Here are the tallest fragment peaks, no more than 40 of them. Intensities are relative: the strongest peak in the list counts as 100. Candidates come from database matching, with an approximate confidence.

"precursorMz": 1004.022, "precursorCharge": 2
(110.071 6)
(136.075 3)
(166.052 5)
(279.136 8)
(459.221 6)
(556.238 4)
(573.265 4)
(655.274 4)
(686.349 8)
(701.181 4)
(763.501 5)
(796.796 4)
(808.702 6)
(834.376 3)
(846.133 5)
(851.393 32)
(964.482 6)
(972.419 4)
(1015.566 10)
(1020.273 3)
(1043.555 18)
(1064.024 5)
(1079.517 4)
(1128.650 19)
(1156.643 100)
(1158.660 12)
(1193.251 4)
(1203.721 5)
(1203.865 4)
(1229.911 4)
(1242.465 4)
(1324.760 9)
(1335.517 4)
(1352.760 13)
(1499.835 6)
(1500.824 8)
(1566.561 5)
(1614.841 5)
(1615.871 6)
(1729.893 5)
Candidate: YPRISVNNVLPVFDNLM(ox)
How sure: 90%
Theoretical neutral mass: 2006.0295 Da
Matched intensity: 72%
Backbone bonds with an ion: 7 of 16
Precursor neutral mass: 2006.029 Da
Fragment assignments: 136.075 = immonium Y, 166.052 = y1, 279.136 = y2, 459.221 = int PVFD, 573.265 = int PVFDN, 655.274 = y5, 686.349 = int PVFDNL, 834.376 = y7-17, 851.393 = y7, 964.482 = y8, 1015.566 = a9, 1043.555 = b9, 1128.650 = a10, 1156.643 = b10, 1324.760 = a12, 1352.760 = b12, 1499.835 = b13, 1614.841 = b14, 1729.893 = y15-17

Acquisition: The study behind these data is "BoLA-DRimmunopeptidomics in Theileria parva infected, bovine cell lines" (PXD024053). The origin of the sample is Bos taurus. The spectra come from peptides that were not subjected to protease digestion.